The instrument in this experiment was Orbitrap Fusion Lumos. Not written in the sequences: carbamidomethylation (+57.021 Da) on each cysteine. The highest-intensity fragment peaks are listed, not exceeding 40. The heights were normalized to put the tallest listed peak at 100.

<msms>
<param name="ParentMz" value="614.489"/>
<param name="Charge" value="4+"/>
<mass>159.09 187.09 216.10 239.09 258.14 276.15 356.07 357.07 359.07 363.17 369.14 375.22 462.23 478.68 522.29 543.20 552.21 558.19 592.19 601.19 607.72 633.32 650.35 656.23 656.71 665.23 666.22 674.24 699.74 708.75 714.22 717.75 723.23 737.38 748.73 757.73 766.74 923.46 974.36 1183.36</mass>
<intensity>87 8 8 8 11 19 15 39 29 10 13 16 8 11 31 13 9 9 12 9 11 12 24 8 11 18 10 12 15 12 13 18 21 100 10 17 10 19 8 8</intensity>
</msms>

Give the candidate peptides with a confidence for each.
EQHHEDS[Phospho]EEEDSWSQFVEK, probability 99%

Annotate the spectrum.
y(6)	737.38
immonium W	159.09
y(4)	522.29
y(5)	650.35
b(11)²⁺	723.23
y(2)	276.15
y(7)	923.46
b(12)-H3PO4²⁺	717.75
b(12)-H2O²⁺	757.73
y(3)	375.22
b(11)-H2O²⁺	714.22
y(5)-NH3	633.32
b(9)-H2O²⁺	592.19
b(11)-H3PO4²⁺	674.24
b(10)-H2O²⁺	656.71
y(2)-H2O	258.14
b(12)²⁺	766.74
internal SQF	363.17
b(9)²⁺	601.19
b(9)-H3PO4²⁺	552.21
y(7)²⁺	462.23
b(9)-H2O	1183.36
b(8)-H3PO4	974.36
internal SQ	216.10

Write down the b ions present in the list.
b9, b11 and b12.

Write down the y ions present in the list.
y2, y3, y4, y5, y6 and y7.

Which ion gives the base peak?
Peak at m/z 737.38, assigned y(6): the last 6 residues (SQFVEK), charge 1+.

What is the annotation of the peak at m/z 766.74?
At m/z 766.74 the ion is b(12)²⁺, which denotes the first 12 residues (EQHHEDSEEEDS), charge 2+.